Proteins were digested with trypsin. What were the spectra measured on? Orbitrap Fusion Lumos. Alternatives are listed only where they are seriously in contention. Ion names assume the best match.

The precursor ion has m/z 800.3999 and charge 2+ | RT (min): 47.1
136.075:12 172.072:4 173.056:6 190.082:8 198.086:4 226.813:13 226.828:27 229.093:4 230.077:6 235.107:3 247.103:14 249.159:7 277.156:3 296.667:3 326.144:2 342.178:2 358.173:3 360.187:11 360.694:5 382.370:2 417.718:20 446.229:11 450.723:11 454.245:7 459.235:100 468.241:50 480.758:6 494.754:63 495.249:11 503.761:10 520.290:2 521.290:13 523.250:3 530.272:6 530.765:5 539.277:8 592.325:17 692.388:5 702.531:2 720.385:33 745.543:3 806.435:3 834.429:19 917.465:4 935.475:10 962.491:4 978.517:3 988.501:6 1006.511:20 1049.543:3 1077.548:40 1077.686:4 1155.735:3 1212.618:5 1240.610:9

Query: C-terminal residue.
G, that is, glycine.

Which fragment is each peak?
mz,ion
1077.548,b8
720.385,b4
1006.511,b7
834.429,b5
592.325,b3
247.103,y3
521.290,b2
136.075,imm(Y)
360.187,y4
935.475,b6
1240.610,b9
190.082,y2
988.501,b7-H2O
230.077,y3-NH3
173.056,y2-NH3
1212.618,a9
692.388,a4
172.072,y2-H2O
229.093,y3-H2O
917.465,b6-H2O
978.517,a7
523.250,y5
806.435,a5
358.173,internal NTAA
342.178,y4-H2O

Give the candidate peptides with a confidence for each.
[TMTpro]-TDAQNTAAYIGNG
Certainty: confident

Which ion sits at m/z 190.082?
The peak at m/z 190.082 is y2: the last 2 residues (NG), charge 1+.

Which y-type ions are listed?
y2, y3, y4 and y5.

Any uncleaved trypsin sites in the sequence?
There are none.